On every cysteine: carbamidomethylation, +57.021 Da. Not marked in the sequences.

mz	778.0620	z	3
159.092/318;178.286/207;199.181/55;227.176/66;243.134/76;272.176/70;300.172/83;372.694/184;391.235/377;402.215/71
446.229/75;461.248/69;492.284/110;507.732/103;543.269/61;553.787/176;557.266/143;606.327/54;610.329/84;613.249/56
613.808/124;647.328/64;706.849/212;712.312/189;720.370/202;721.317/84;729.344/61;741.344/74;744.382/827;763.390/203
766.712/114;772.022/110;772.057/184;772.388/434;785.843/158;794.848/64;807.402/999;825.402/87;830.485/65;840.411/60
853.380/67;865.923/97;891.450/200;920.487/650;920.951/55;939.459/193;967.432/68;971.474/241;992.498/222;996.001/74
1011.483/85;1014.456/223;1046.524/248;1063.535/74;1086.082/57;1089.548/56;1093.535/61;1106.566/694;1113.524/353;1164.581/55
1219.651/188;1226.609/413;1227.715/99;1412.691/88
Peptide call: SWKPAGEEEVLWLSNNTPFK
Confidence in the match: 99%
Competing matches: nothing close
Formula: C108H158N26O32 | Monoisotopic mass: 2331.1535 Da | Bonds covered: 11 of 19 | Protein match: Putative glucose-6-phosphate 1-epimerase (yeaD, P39173) | Residues: 49-68 | Protein's organism: Escherichia coli | Termini: one end was not made by the enzyme | Order not fixed by the main ion series: S1-K3, P4-E9, P18-F19
Peak identities:
159.092/318 immonium W;178.286/207 ?;199.181/55 ?;227.176/66 ?;243.134/76 ?;272.176/70 internal LW-CO;300.172/83 internal LW;372.694/184 ?;391.235/377 y3;402.215/71 b3
446.229/75 ?;461.248/69 ?;492.284/110 y4;507.732/103 b9 2+;543.269/61 ?;553.787/176 y9 2+;557.266/143 b10 2+;606.327/54 y5;610.329/84 y10 2+;613.249/56 internal PAGEEE
613.808/124 b11 2+;647.328/64 ?;706.849/212 b12 2+;712.312/189 ?;720.370/202 y6;721.317/84 ?;729.344/61 ?;741.344/74 ?;744.382/827 ?;763.390/203 b13 2+
766.712/114 ?;772.022/110 ?;772.057/184 parent-H2O 3+;772.388/434 parent-NH3 3+;785.843/158 ?;794.848/64 ?;807.402/999 y7;825.402/87 ?;830.485/65 ?;840.411/60 ?
853.380/67 ?;865.923/97 ?;891.450/200 ?;920.487/650 y8;920.951/55 b16 2+;939.459/193 ?;967.432/68 ?;971.474/241 b17 2+;992.498/222 ?;996.001/74 ?
1011.483/85 b18-NH3 2+;1014.456/223 b9;1046.524/248 ?;1063.535/74 ?;1086.082/57 ?;1089.548/56 y9-NH3;1093.535/61 b19 2+;1106.566/694 y9;1113.524/353 b10;1164.581/55 ?
1219.651/188 y10;1226.609/413 b11;1227.715/99 ?;1412.691/88 b12

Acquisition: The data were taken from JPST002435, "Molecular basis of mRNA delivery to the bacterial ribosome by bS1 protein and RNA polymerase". This one is from Escherichia coli. Conditions of this sample: fraction: peptide SEC fraction 9. The peptides result from digestion with trypsin. The instrument was Orbitrap Fusion Lumos, and the fragmentation method was HCD.